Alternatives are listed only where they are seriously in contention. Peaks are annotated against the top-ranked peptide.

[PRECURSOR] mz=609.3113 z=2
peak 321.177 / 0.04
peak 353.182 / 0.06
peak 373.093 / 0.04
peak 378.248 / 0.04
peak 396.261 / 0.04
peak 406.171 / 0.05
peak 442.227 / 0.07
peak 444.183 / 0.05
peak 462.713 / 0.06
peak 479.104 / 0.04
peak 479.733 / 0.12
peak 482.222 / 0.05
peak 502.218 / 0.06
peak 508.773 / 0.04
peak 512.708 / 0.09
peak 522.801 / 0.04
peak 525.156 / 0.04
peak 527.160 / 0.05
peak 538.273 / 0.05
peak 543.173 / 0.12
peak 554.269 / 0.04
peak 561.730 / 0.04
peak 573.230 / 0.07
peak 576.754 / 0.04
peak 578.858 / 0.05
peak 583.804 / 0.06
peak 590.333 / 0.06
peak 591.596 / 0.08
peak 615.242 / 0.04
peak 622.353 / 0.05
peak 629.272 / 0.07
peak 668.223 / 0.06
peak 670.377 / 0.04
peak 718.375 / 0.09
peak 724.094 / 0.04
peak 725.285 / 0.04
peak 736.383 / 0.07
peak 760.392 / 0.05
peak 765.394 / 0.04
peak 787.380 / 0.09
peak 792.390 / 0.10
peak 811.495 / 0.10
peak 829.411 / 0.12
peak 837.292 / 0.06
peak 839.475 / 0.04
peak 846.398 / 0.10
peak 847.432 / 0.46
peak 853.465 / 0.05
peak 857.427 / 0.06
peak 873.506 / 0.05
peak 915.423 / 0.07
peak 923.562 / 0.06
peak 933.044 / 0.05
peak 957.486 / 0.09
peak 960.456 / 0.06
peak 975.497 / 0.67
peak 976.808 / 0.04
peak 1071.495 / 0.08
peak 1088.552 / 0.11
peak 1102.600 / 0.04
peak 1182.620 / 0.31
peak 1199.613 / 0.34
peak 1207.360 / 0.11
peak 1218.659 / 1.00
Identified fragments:
353.182 → b3-H2O
444.183 → int. QEW
479.733 → y7-NH3 2+
482.222 → b4-H2O
573.230 → int. EQEW
590.333 → y4
718.375 → y5
829.411 → y6-H2O
847.432 → y6
957.486 → y7-H2O
975.497 → y7
1071.495 → b8
1088.552 → y8
Interpretation: ELQEQEWKK (confidence 0.99)
Modifications: none; Theoretical neutral mass: 1216.6088 Da; Precursor mass error: -0.6 ppm; Share of listed intensity explained: 32%; Cleavages seen: 6 of 8; From protein: Intersectin-2 (ITSN2, Q9NZM3); Precursor neutral mass: 1216.608 Da

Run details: Derived from Homo sapiens. Protein digestion was performed with trypsin. The spectra were recorded on timsTOF Pro 2.